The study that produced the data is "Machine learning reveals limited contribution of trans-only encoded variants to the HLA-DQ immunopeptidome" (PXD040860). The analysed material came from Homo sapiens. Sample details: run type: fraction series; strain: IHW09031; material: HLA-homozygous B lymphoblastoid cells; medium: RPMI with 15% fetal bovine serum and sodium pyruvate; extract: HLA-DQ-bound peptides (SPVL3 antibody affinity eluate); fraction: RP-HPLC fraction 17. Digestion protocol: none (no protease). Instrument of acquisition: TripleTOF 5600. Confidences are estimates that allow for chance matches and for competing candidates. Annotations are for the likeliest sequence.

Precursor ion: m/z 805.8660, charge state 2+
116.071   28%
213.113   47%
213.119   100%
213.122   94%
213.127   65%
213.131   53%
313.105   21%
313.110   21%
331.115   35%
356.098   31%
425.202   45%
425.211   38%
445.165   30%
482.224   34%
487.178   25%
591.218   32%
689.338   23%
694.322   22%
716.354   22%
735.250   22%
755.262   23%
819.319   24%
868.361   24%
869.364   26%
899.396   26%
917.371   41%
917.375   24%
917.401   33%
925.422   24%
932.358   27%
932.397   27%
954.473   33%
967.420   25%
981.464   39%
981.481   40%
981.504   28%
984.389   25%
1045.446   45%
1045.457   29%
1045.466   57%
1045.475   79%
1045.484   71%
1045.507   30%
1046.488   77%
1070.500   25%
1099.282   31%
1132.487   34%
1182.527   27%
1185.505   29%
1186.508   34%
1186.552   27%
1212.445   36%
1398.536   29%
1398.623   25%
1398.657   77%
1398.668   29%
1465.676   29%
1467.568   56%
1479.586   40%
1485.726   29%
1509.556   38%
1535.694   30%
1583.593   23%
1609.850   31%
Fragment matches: {"116.071": "y1 +P", "213.122": "y2 +P", "425.202": "y4 +PD", "694.322": "y7 +PTA", "917.375": "b8", "1186.508": "b11 +PTA", "1398.623": "b13 +PD", "899.396": "b8-H2O"}
Proposed peptide: DSKEDENVPTAPDPP [highly likely, 90%]
Modifications: none | Molecular formula: C67H103N17O29 | Error: +4.1 ppm | Protein's organism: Homo sapiens | Neutral mass: 1609.717 Da | Order not fixed by the main ion series: D1-V8, P9-A11, P12-D13